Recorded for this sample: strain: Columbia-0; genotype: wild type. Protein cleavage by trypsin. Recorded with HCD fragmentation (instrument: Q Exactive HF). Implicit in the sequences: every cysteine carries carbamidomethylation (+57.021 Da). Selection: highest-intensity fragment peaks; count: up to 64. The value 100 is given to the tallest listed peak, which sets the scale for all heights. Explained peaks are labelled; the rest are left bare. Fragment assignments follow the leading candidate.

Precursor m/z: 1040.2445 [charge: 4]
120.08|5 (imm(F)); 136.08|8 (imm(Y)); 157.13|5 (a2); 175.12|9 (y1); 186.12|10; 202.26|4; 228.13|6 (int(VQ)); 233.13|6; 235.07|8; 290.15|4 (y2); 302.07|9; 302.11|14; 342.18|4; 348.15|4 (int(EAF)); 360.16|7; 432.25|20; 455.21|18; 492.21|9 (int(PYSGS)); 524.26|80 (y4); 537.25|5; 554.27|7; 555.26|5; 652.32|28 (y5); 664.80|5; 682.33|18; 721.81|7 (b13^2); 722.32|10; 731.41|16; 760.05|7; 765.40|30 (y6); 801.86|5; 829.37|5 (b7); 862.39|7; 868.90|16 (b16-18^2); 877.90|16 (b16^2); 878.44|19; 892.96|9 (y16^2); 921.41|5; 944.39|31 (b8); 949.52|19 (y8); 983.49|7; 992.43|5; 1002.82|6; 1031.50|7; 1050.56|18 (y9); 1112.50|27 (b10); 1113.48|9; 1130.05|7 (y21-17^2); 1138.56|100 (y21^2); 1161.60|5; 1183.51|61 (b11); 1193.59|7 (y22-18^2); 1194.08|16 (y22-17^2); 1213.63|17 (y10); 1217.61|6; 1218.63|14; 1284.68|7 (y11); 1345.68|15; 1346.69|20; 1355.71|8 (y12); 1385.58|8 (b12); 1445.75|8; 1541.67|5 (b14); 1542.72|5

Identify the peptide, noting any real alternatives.
ALEAFHCDPAAW[Oxidation]GVNVQPYSGSPANFAAYTALLQPHDR
Posterior probability: 90%

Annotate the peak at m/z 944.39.
It is b8 at m/z 944.39: the first 8 residues (ALEAFHCD), charge 1+.

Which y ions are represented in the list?
y1, y2, y4, y5, y6, y8, y9, y10, y11, y12, y16 and y21.

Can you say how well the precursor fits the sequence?
The calculated m/z is 1040.2445, so the error is 0.0 ppm.

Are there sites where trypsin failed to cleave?
Missed sites: 0.